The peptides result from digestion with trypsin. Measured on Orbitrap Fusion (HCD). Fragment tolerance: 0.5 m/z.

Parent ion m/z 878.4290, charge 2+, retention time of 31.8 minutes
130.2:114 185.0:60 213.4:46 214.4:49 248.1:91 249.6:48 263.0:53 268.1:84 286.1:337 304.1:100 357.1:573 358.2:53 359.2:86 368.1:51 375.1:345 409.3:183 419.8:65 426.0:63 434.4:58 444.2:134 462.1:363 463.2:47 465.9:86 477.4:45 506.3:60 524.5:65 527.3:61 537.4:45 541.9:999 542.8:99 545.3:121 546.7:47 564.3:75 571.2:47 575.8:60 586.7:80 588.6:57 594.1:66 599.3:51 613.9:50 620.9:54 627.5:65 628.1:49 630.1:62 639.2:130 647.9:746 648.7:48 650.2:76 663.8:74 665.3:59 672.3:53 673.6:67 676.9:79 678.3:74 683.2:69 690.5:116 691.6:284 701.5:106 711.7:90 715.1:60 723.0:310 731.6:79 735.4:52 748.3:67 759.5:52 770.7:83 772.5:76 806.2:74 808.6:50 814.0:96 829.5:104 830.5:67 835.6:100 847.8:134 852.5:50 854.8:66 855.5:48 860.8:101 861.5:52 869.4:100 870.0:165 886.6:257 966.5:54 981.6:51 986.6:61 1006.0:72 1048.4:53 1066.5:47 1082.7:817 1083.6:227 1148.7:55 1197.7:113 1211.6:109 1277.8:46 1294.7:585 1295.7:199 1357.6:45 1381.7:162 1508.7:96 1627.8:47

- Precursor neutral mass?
  The calculation (m/z − 1.00728) × 2 returns 1754.843 Da.

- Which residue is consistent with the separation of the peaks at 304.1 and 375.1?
  The interval measures 71.0 and matches alanine (A), residue mass 71.0.

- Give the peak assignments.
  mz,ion
248.1,y2
545.3,y5
701.5,y6
772.5,y7
829.5,y8
886.6,y9
1082.7,y11
541.9,y11^2
1197.7,y12
1294.7,y13
647.9,y13^2
1381.7,y14
691.6,y14^2
770.7,y16^2
814.0,y17^2
304.1,b3
375.1,b4
462.1,b5
1211.6,b13
690.5,b15^2
1508.7,b16
359.2,y3-18
527.3,y5-18
1277.8,y13-17
286.1,b3-18
357.1,b4-18
444.2,b5-18
852.5,b9-18
966.5,b11-18
130.2,b1 or y1-17
358.2,b4-18 iso1
463.2,b5 iso1
830.5,y8 iso1
1083.6,y11 iso1
1295.7,y13 iso1

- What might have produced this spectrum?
  #1 (fo)-TSSASPDPVGGARPAETK: 0.90